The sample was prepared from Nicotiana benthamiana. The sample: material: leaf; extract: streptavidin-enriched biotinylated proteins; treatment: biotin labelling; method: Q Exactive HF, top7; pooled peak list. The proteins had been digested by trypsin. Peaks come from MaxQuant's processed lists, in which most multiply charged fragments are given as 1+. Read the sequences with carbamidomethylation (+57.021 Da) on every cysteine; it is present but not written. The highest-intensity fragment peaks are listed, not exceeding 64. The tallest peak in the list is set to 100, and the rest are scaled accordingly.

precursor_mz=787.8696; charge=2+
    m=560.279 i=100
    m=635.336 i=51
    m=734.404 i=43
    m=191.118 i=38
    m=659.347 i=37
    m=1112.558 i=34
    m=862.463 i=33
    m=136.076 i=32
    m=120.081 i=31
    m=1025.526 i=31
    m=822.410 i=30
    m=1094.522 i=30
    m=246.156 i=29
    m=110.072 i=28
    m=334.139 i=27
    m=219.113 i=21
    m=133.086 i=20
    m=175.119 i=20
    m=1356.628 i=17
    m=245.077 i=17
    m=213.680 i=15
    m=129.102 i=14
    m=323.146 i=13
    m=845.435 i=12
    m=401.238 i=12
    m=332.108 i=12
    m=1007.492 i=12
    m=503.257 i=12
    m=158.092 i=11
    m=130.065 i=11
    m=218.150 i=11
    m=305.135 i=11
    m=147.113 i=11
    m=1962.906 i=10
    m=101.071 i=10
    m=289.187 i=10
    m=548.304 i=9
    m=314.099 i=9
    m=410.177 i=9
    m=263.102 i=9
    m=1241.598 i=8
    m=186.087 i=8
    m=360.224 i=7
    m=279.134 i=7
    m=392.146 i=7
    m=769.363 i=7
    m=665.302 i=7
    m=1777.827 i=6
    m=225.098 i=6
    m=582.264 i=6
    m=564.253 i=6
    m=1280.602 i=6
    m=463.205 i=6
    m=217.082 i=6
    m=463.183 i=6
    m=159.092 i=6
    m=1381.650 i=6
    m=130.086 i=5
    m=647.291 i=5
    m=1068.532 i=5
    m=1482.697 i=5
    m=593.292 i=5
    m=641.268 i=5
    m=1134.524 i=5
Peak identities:
101.071: immonium Q
120.081: immonium F
129.102: y1-H2O
130.086: y1-NH3
136.076: immonium Y
147.113: y1
191.118: a2
217.082: internal-ES
218.150: y2
219.113: b2
245.077: internal-DE
263.102: internal-FD
289.187: y3
314.099: internal-DES-H2O
332.108: internal-DES
334.139: b3
360.224: y4
392.146: internal-FDE
463.183: b4
548.304: y6
635.336: y7
734.404: y8
845.435: y9-NH3
862.463: y9
1025.526: y10
1112.558: y11
1241.598: y12
1356.628: y13
Proposed peptide: AFDESYQVSSTAAAK
How sure: 99%
Competing matches: none
Molecular formula: C68H103N17O26 | Calculated mass: 1573.7260 Da | Intensity explained: 50% | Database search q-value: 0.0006 | Precursor neutral mass: 1573.725 Da